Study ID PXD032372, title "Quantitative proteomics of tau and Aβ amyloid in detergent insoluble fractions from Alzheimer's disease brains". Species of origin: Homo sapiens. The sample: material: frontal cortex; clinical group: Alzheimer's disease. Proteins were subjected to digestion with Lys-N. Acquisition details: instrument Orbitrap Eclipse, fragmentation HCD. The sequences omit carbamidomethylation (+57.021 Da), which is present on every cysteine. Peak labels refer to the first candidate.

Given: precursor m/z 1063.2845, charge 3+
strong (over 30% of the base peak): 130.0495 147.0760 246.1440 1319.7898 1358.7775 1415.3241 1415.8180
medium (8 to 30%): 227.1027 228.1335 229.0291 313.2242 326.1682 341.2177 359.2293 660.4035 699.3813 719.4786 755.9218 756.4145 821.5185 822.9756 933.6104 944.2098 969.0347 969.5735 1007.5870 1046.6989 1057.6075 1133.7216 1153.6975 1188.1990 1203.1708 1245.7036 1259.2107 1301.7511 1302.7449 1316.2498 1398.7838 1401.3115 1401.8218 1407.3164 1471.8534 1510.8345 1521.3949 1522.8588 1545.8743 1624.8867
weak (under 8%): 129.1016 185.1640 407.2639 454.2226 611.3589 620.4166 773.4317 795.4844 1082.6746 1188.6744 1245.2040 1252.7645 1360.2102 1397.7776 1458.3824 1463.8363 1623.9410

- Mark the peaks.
  130.0495 y1-NH3; 147.0760 y1; 227.1027 internal EP; 228.1335 y2-H2O; 246.1440 y2; 313.2242 b3; 326.1682 internal PEV; 341.2177 y3-H2O; 359.2293 y3; 407.2639 internal PPLV; 620.4166 b6; 660.4035 b13^2; 719.4786 b7; 822.9756 b16^2; 933.6104 b9; 969.5735 y8; 1046.6989 b10; 1057.6075 precursor-NH3^3; 1082.6746 y9; 1133.7216 b11; 1153.6975 y10; 1188.1990 b22^2; 1245.2040 b23^2; 1245.7036 b23^2+i; 1252.7645 y11; 1301.7511 b24^2; 1302.7449 b13-NH3; 1319.7898 b13; 1358.7775 b25^2; 1398.7838 y12-NH3; 1415.3241 b26^2; 1415.8180 y12; 1471.8534 b27^2; 1521.3949 b28^2; 1545.8743 b15

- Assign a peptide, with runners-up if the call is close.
  KLAPPLVTLLSGEPEVQYVALRNINLIVQ
Chance of being right: 0.99
Could also be: nothing close

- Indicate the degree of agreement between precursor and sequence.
  The theoretical value, m/z 1063.2866, yields a relative error of -2.0 ppm.

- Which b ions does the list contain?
  b3, b6, b7, b9, b10, b11, b13, b15, b16, b22, b23, b24, b25, b26, b27 and b28.